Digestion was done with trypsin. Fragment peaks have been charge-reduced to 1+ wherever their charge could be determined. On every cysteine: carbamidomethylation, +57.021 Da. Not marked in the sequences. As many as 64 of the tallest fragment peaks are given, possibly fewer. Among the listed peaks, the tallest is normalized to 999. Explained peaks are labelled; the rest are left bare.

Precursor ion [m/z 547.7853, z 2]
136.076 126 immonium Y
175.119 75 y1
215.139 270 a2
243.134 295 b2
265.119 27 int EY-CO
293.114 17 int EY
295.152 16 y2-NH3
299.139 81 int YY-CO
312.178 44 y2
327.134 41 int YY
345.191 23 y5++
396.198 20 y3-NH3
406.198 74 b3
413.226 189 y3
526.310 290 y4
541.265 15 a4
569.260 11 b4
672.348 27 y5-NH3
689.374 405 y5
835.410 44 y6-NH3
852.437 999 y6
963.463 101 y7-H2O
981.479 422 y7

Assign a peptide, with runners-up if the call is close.
IEYYITHR
Assignment confidence: 99%
Other candidates: -